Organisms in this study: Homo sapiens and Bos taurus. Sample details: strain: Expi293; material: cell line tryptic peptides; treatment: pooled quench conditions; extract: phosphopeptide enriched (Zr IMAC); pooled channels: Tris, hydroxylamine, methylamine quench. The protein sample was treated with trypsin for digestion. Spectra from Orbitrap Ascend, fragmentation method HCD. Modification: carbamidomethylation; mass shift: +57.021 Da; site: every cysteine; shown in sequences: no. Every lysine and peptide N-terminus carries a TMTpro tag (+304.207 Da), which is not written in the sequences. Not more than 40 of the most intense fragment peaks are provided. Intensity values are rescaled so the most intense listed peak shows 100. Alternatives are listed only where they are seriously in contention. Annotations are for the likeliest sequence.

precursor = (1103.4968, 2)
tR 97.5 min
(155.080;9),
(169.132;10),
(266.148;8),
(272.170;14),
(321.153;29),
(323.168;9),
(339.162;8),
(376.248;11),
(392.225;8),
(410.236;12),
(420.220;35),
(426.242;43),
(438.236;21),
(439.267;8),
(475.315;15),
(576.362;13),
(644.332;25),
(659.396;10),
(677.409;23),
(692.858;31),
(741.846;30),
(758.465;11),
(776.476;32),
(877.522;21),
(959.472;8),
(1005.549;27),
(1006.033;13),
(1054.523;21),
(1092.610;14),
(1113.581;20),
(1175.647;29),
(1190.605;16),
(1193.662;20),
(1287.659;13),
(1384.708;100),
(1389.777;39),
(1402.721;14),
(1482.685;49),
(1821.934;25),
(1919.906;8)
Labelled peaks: 272.170 y(2) +PR, 1113.581 b(8), 1054.523 prec-H3PO4²⁺
Plausible peptides: {"MFVSSSGLPPS[Phospho]PVPS[Phospho]PR": "50%"}
Observed mass: 2204.979 Da